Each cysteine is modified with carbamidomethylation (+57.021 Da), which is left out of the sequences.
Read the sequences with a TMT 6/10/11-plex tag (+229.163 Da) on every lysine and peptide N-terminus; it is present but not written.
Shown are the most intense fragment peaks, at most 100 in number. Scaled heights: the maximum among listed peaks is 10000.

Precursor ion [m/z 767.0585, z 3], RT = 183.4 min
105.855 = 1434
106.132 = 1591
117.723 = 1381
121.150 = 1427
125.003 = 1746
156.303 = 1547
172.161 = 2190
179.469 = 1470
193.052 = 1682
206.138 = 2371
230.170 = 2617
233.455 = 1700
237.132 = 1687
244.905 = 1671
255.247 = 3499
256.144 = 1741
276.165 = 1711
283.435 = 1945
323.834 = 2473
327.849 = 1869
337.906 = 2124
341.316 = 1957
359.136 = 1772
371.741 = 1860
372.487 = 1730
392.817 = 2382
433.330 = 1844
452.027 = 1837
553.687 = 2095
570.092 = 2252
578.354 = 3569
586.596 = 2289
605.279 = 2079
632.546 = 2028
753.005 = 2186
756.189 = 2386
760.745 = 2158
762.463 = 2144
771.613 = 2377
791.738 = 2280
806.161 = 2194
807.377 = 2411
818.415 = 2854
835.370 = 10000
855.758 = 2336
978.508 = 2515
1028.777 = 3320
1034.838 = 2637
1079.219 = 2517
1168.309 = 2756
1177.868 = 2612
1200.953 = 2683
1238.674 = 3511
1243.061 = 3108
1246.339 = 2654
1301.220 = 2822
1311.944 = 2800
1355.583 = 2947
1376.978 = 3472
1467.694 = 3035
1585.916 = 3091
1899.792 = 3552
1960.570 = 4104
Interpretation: MEDTEPFSEELLAAMK (probable)
Molecular formula: C95[13C]8H165N19[15N]2O33S2 | Precursor error: +0.3 ppm | Matched intensity: 15% | Cleavages seen: 4 of 15 | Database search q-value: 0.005 | Species: Mytilus galloprovincialis | Precursor neutral mass: 2298.154 Da | Stretches of unproven order: M1-D3, T4-E5, P6-L11, L12-A13, A14-K16
Fragment matches:
230.170 → whole tag
578.354 → y3
605.279 → b3
762.463 → y5
807.377 → a5
835.370 → b5

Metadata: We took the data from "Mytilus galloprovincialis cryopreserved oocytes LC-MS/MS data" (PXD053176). Species sampled: Mytilus galloprovincialis. Recorded for this sample: material: oocytes; multiplexed conditions: seawater control, DMSO 1.5 M, ethylene glycol 1.5 M, each cryoprotectant with flash freezing or monitored slow freezing; fraction: 3. Protease used: trypsin. Spectra were acquired on LTQ Orbitrap Elite.